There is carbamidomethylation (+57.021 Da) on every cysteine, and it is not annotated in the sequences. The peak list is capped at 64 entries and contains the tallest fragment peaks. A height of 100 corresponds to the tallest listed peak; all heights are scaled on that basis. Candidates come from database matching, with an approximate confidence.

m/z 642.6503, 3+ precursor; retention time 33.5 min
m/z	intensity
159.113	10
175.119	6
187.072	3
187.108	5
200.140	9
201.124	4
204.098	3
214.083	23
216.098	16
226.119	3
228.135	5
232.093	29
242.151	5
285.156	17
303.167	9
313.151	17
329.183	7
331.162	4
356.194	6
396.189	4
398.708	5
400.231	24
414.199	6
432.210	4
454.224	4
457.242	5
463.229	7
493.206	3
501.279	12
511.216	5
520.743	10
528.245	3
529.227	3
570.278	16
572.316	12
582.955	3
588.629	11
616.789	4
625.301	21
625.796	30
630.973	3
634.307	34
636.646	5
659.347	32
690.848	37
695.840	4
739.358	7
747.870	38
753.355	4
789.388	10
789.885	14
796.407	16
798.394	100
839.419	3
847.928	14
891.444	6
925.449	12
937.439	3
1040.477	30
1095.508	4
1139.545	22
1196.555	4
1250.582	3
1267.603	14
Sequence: SGSVTNIQVDEHSATPQR - 0.99
Modified residues: none; Chemical formula: C78H128N26O31; Share of listed intensity explained: 83%; Bond coverage: 14 of 17; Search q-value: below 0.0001; Order not shown by the fragments: S1-G2, I7-Q8, P16-Q17
Fragment annotation: 159.113: internal SV-28, 175.119: y1, 187.108: internal SV, 200.140: internal NI-28, 201.124: internal VT, 204.098: a3, 214.083: b3-18, 216.098: internal TN, 226.119: internal PQ, 228.135: internal NI, 232.093: b3, 242.151: internal IQ, 303.167: a4, 313.151: b4-18, 329.183: internal TNI, 331.162: b4, 356.194: internal NIQ, 398.708: y7^2, 400.231: y3, 414.199: b5-18, 432.210: b5, 454.224: y8-18^2, 457.242: internal TNIQ, 463.229: y8^2, 501.279: y4, 520.743: y9^2, 528.245: b6-18, 529.227: b6-17, 570.278: y10^2, 572.316: y5, 625.301: b12-18^2, 634.307: b12^2, 636.646: p-18^3, 690.848: y12^2, 739.358: y13-17^2, 747.870: y13^2, 789.388: y14-18^2, 789.885: y14-17^2, 796.407: y7, 798.394: y14^2, 839.419: y15-17^2, 847.928: y15^2, 891.444: y16^2, 925.449: y8, 1040.477: y9, 1139.545: y10, 1267.603: b12

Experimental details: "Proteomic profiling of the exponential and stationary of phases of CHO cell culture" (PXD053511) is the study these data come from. Biological source: Cricetulus griseus. Recorded for this sample: strain: CHO-K1GS (non-antibody producing); material: cell pellet; medium: CD FortiCHO with 4 mM L-glutamine; treatment: cycloheximide before harvest; dose: 100 µg/ml for 5 min; time: 96 h (exponential phase). Digest: trypsin. Tandem mass spectra were obtained on Orbitrap Eclipse by means of HCD fragmentation.